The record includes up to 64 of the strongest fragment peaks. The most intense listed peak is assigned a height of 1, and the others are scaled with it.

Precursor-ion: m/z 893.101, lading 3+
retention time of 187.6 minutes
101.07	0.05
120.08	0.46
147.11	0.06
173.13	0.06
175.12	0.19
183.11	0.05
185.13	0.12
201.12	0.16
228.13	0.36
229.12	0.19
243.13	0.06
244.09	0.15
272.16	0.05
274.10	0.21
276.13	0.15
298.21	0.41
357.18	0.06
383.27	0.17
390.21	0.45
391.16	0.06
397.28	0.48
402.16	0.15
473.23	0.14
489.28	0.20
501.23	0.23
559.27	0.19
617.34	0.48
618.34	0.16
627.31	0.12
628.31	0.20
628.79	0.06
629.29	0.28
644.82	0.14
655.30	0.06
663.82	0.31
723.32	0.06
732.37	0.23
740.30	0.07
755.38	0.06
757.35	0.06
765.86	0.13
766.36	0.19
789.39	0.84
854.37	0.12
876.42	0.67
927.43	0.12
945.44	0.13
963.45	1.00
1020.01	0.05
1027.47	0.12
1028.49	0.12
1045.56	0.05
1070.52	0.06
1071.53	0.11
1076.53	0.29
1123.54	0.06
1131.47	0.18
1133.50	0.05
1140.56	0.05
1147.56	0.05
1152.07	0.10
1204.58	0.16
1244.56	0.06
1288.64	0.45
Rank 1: ASDQVQNNGLIDAFGALSSGN(deam)GAVSQR (confident)
Observed mass: 2676.281 Da
Annotation:
y1: 175.12
y3: 390.21
y4: 489.28
y6: 617.34
y7: 732.37
y8: 789.39
y9: 876.42
y10: 963.45
y11: 1076.53
y12: 1147.56
y13: 1204.58
b3: 274.10
b4: 402.16
b5: 501.23
b6: 629.29
b10: 1027.47
b11: 1140.56
y10-H2O: 945.44
b11-NH3: 1123.54
LS-CO internal: 173.13
LS-H2O internal: 183.11
AL internal: 185.13
LS internal: 201.12
QV internal: 228.13
ID internal: 229.12
DQ internal: 244.09
ALS internal: 272.16
AFG internal: 276.13
DAFG internal: 391.16
immonium Q: 101.07
immonium F: 120.08

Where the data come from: organism=Homo sapiens. MS/MS fragmentation: HCD.